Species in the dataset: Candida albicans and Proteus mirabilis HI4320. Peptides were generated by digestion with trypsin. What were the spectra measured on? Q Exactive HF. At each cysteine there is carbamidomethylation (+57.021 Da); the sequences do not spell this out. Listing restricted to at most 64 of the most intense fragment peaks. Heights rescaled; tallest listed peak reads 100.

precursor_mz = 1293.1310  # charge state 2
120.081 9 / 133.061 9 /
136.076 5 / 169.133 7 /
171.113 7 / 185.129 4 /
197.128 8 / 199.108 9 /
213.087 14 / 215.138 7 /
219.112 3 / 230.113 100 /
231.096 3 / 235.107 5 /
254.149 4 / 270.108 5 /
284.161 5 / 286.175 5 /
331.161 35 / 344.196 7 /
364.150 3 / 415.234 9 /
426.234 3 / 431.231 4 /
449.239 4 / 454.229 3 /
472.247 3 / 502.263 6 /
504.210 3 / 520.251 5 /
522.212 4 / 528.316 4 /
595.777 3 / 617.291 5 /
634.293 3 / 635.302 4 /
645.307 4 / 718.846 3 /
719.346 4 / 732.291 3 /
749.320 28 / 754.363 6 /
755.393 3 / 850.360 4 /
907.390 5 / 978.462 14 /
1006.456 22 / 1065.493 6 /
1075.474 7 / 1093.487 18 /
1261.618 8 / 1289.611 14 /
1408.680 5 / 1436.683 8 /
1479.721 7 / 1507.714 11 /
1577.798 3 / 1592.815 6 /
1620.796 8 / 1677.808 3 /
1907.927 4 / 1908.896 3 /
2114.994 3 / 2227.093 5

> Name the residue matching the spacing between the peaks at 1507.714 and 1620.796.
The spacing of 113.082 matches leucine or isoleucine (L/I), whose residue mass is 113.084.

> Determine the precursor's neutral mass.
2584.247 Da [(m/z − 1.00728) × 2].

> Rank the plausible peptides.
RFSENDTGVSPVFALGTEYAITPN (prob. 99%)

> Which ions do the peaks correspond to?
120.08,Imm-F
133.06,y(1)
136.08,Imm-Y
169.13,int(PV-28)
171.11,int(LG)
185.13,int(AL)
197.13,int(PV)
199.11,int(TP)
213.09,y(2)-17
215.14,int(IT)
219.11,int(FA)
230.11,y(2)
231.10,int(TE)
235.11,int(FS)
284.16,int(VSP)
286.18,int(AIT)
331.16,y(3)
344.20,int(PVF)
364.15,int(FSE)
415.23,int(PVFA)
426.23,y(4)-18
431.23,int(SPVF)
449.24,int(YAIT)
520.25,b(4)
528.32,int(PVFAL)
634.29,b(5)
645.31,b(12)^2
718.85,b(13)^2
719.35,b(13)^2+i
732.29,b(6)-17
749.32,b(6)
754.36,b(14)^2
850.36,b(7)
907.39,b(8)
978.46,a(9)
1006.46,b(9)
1065.49,a(10)
1075.47,b(10)-18
1093.49,b(10)
1261.62,a(12)
1289.61,b(12)
1408.68,a(13)
1436.68,b(13)
1479.72,a(14)
1507.71,b(14)
1620.80,b(15)
1677.81,b(16)

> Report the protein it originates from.
Outer membrane protein A (ompA, B4EVD6, Proteus mirabilis), residues 146 to 169.

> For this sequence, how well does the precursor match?
Compared with the calculated m/z (1293.1295), the error amounts to +1.1 ppm.